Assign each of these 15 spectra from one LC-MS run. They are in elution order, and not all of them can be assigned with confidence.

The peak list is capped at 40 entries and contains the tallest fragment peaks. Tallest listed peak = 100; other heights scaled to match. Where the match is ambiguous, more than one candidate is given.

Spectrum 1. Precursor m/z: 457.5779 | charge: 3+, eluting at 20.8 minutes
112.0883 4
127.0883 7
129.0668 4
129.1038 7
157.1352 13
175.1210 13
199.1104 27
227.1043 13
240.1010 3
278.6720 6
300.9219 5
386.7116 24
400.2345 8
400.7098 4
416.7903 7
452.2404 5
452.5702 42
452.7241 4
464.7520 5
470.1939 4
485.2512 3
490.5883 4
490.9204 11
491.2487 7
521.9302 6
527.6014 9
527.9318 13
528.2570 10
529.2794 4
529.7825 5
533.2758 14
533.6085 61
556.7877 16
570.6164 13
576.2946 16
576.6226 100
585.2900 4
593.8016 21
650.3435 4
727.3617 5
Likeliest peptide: ALEEKPQREDR
Probability correct: 0.90
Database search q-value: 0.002
Organism: Leuconostoc gelidum
Precursor neutral mass: 1369.712 Da
Fragment annotation: 112.0883: imm. R-NH3; 157.1352: a(2); 175.1210: y(1); 400.7098: y(6) 2+; 529.2794: y(8) 2+; 529.7825: y(8) 2+ isotope; 585.2900: y(9)-NH3 2+; 593.8016: y(9) 2+; 650.3435: y(10) 2+

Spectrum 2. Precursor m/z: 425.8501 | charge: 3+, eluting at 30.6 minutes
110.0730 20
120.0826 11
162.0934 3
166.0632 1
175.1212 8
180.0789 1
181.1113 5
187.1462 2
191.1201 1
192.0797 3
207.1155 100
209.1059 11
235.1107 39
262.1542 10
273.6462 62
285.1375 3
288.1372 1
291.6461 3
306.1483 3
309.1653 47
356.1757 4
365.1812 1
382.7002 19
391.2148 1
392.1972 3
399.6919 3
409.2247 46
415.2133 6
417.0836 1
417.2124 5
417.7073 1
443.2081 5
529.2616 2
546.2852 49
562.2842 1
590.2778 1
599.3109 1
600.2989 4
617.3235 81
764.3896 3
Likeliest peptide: no confident match
Precursor neutral mass: 1274.528 Da

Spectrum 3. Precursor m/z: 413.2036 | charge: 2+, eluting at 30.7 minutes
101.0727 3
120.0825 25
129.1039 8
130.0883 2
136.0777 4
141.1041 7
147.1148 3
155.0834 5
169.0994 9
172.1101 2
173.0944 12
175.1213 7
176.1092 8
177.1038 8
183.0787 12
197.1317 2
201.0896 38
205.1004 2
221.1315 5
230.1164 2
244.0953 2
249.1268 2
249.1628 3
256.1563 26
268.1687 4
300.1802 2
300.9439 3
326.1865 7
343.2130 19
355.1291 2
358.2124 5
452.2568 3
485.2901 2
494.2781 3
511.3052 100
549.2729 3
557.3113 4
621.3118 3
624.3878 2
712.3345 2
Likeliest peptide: no confident match
Precursor neutral mass: 824.393 Da

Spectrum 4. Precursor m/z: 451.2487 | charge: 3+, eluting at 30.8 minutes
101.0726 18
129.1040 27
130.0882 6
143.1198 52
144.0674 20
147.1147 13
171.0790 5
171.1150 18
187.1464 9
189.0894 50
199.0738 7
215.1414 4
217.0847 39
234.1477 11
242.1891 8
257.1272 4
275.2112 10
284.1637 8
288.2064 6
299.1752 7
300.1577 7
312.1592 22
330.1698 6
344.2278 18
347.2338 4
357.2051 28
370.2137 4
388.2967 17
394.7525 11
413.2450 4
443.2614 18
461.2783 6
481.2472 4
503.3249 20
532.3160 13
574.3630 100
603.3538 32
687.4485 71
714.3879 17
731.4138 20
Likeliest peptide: unidentified
Precursor neutral mass: 1350.724 Da

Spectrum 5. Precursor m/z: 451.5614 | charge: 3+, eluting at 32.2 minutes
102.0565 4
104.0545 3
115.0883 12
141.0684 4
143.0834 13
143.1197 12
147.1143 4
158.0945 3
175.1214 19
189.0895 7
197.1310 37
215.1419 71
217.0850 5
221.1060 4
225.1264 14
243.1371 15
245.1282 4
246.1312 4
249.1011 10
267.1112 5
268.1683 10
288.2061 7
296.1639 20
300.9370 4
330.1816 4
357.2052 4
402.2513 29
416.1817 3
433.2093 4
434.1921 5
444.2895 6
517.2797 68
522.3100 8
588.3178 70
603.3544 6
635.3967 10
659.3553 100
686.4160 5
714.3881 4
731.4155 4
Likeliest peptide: unassigned
Precursor neutral mass: 1351.662 Da

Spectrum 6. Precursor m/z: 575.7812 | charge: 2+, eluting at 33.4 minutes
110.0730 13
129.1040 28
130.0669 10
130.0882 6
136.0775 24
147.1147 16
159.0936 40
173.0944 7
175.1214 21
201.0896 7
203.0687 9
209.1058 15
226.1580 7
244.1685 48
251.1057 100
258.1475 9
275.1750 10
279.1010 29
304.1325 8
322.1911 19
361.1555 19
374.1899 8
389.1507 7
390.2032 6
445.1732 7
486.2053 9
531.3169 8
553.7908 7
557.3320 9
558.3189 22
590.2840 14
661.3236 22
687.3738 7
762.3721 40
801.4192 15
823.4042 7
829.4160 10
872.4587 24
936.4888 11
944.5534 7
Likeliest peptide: DYANSNEIPK
Probability correct: 0.95
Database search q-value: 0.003
Precursor neutral mass: 1149.548 Da
Fragment annotation: 129.1040: y(1)-H2O; 130.0882: y(1)-NH3; 136.0775: imm. Y; 147.1147: y(1); 226.1580: y(2)-H2O; 244.1685: y(2); 251.1057: a(2); 279.1010: b(2); 445.1732: int. NSNE; 687.3738: y(6); 801.4192: y(7); 872.4587: y(8)

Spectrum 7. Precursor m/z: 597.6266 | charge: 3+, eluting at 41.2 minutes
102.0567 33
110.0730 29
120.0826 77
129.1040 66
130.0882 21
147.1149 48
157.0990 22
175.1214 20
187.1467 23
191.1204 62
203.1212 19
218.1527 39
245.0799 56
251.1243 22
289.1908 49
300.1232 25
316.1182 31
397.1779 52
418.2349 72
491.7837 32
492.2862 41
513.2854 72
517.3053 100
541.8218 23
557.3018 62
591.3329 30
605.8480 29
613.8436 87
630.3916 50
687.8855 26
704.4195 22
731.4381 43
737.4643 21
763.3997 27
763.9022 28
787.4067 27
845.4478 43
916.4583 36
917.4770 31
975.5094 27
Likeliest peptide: AFENNWIESENRPGK
Probability correct: 0.60
Precursor neutral mass: 1789.858 Da
Fragment annotation: 120.0826: imm. F; 130.0882: y(1)-NH3; 147.1149: y(1); 191.1204: a(2); 787.4067: y(7); 916.4583: y(8)

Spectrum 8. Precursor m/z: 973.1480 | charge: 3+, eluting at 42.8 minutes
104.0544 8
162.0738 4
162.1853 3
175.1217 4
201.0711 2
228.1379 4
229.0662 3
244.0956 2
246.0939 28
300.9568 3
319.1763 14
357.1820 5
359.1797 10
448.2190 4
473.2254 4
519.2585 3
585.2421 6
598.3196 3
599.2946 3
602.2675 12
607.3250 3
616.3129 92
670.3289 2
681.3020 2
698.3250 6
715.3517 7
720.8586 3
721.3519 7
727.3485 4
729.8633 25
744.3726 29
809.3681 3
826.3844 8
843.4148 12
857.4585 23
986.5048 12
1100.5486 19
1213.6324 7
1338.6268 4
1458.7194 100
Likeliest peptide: unknown
Precursor neutral mass: 2916.422 Da

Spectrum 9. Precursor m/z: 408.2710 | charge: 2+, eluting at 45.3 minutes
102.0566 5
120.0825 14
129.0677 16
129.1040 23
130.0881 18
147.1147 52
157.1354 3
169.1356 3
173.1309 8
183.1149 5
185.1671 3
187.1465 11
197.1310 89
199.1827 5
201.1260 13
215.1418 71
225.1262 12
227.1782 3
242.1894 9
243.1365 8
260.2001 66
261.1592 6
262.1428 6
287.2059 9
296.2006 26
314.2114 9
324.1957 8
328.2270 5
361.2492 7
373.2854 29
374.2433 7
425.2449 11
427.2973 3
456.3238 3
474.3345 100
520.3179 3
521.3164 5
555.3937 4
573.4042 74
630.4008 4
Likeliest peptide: EIVTILK
Probability correct: 0.90
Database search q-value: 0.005
Precursor neutral mass: 814.527 Da
Fragment annotation: 102.0566: a(1); 129.1040: y(1)-H2O; 130.0881: y(1)-NH3; 147.1147: y(1); 173.1309: int. VT-CO; 183.1149: int. VT-H2O; 199.1827: int. IL-CO; 201.1260: int. VT; 215.1418: a(2); 225.1262: b(2)-H2O; 227.1782: int. IL; 242.1894: y(2)-H2O; 243.1365: b(2); 260.2001: y(2); 287.2059: y(5) 2+; 314.2114: a(3); 324.1957: b(3)-H2O; 328.2270: int. TIL; 373.2854: y(3); 425.2449: b(4)-H2O; 427.2973: int. IVTI; 456.3238: y(4)-H2O; 474.3345: y(4); 555.3937: y(5)-H2O; 573.4042: y(5)

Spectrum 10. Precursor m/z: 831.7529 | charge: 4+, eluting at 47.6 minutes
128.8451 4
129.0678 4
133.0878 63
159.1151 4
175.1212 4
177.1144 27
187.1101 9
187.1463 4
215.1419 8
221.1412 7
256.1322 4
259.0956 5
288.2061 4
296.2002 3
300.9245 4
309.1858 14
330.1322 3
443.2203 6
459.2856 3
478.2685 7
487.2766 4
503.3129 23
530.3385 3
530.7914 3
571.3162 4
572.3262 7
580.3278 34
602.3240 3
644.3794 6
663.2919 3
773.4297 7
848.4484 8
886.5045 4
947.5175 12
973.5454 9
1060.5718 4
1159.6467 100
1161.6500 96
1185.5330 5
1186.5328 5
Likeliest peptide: no peptide assigned
Precursor neutral mass: 3322.982 Da

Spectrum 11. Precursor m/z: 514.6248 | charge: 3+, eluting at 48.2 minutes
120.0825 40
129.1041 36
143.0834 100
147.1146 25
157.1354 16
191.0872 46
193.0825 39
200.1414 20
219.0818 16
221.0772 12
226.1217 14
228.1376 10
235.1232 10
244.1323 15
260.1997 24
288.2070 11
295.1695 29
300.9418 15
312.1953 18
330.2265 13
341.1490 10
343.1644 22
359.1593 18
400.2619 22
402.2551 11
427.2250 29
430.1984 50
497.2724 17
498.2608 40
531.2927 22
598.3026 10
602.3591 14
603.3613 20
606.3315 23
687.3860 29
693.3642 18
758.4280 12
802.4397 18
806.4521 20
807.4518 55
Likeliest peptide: LAPHAVFLSPNFTK
Probability correct: 0.60
Precursor neutral mass: 1540.853 Da
Fragment annotation: 120.0825: imm. F; 147.1146: y(1); 157.1354: a(2); 606.3315: y(5); 693.3642: y(6); 806.4521: y(7)

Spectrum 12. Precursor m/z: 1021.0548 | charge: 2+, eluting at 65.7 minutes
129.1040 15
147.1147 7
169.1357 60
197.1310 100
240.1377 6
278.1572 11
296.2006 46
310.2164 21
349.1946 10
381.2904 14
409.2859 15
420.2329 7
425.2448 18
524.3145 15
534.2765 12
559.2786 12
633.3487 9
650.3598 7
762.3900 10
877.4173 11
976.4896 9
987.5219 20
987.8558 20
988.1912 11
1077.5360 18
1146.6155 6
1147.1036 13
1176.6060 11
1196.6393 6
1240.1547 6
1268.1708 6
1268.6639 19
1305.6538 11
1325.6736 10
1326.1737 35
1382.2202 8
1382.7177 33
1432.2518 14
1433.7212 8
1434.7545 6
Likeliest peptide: no peptide assigned
Precursor neutral mass: 2040.095 Da

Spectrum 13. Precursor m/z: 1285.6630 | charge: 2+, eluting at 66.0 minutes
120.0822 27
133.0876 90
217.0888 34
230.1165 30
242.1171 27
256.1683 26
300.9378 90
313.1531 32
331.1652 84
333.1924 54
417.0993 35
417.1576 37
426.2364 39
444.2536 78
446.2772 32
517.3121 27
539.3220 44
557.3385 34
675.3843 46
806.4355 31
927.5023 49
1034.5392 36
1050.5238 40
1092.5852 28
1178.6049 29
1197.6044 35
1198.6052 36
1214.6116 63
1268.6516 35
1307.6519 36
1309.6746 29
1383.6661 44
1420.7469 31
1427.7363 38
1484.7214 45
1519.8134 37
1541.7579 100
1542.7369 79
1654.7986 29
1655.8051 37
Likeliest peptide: no peptide assigned
Precursor neutral mass: 2569.311 Da

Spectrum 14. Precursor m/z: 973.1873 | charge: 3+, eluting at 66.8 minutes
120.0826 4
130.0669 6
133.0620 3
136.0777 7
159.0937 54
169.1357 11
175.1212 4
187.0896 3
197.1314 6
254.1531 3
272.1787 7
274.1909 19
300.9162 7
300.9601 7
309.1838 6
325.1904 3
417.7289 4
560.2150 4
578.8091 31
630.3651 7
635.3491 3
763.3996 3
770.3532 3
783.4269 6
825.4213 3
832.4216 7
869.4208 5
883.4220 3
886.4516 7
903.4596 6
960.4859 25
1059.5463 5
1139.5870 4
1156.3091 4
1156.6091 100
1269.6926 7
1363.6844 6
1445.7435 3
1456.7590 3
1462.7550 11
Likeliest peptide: GYGANNPLVSGYLGVWIPVGASDLQDVR
Probability correct: 0.90
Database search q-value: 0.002
Organism: Leuconostoc gelidum
Precursor neutral mass: 2916.540 Da
Fragment annotation: 136.0777: imm. Y; 159.0937: imm. W; 169.1357: int. PV-CO; 175.1212: y(1); 197.1314: int. PV; 254.1531: int. PVG; 274.1909: y(2); 325.1904: int. NPL; 560.2150: b(6)-NH3; 578.8091: y(11) 2+; 630.3651: y(5); 635.3491: y(12) 2+; 770.3532: b(8)-NH3; 832.4216: y(7); 869.4208: b(9)-NH3; 886.4516: b(9); 903.4596: y(8); 960.4859: y(9); 1059.5463: y(10); 1139.5870: y(11)-NH3; 1156.6091: y(11); 1269.6926: y(12); 1363.6844: b(14); 1462.7550: b(15)

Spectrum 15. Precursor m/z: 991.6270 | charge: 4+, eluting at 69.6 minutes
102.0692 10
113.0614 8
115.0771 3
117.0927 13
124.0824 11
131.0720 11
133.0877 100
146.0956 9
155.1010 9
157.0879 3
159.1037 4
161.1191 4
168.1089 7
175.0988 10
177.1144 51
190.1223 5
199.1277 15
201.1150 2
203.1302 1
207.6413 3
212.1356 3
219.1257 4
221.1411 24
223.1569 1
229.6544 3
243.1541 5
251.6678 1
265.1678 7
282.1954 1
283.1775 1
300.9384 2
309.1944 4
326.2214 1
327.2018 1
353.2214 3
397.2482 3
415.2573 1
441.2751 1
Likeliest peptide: not identified
Precursor neutral mass: 3962.479 Da

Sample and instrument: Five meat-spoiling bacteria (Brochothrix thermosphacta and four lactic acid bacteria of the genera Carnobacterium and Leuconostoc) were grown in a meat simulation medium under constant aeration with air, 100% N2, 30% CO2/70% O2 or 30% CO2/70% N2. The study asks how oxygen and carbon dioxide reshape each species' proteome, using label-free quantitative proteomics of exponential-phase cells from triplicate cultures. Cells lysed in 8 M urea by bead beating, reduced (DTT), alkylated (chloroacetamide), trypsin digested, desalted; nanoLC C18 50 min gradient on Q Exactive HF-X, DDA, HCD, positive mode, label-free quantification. Conditions of this sample: material: bacterial cells; medium: meat simulation medium; time: exponential growth phase. Proteolysis was carried out with trypsin. Fragment spectra were generated by HCD and measured on Q Exactive HF-X.